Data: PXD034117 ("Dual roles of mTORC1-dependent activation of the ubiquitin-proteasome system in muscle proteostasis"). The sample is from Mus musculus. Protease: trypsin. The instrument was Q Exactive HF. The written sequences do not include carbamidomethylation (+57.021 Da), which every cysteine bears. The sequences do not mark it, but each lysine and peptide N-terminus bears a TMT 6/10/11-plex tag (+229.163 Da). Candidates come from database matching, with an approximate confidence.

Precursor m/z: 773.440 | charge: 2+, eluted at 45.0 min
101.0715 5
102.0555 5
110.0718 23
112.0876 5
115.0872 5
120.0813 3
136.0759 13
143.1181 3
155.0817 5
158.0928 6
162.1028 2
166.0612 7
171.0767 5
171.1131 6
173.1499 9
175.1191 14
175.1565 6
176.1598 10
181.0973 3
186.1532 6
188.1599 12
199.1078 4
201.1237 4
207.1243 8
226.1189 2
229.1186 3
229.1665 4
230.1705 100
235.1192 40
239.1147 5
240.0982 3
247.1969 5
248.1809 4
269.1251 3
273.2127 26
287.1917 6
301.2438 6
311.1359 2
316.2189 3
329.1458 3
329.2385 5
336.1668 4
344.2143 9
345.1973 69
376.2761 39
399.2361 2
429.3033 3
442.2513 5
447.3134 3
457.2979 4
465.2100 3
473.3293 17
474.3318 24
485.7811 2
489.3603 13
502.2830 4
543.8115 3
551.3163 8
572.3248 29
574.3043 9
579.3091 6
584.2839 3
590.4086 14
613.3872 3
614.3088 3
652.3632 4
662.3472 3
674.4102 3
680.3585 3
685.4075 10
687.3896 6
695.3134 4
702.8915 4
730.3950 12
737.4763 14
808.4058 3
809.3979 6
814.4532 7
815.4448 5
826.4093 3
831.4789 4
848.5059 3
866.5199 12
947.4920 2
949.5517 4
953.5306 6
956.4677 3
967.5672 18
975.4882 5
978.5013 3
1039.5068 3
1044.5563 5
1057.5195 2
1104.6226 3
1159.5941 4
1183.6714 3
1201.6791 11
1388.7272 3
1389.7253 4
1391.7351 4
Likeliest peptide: DPHTEFTLK
Confidence in the match: secure, 99%
Mods: only the fixed ones | Elemental formula: C65[13C]8H114N14[15N]2O20 | Theoretical neutral mass: 1544.8604 Da | Share of listed intensity explained: 45% | Backbone bonds with an ion: 8 of 8 | From protein: Collagen alpha-1(XII) chain (Col12a1, Q60847) | Species: Mus musculus | Observed mass: 1544.865 Da
Peak identities: 102.0555 -> E immonium; 110.0718 -> H immonium; 120.0813 -> F immonium; 230.1705 -> tag ion; 336.1668 -> PHT internal; 345.1973 -> b1; 376.2761 -> y1; 442.2513 -> b2; 465.2100 -> PHTE internal; 489.3603 -> y2; 543.8115 -> y7-H2O²⁺; 551.3163 -> a3; 579.3091 -> b3; 590.4086 -> y3; 652.3632 -> a4; 662.3472 -> b4-H2O; 680.3585 -> b4; 737.4763 -> y4; 809.3979 -> b5; 848.5059 -> y5-H2O; 866.5199 -> y5; 949.5517 -> y6-H2O; 956.4677 -> b6; 967.5672 -> y6; 1039.5068 -> b7-H2O; 1057.5195 -> b7; 1104.6226 -> y7; 1183.6714 -> y8-H2O; 1201.6791 -> y8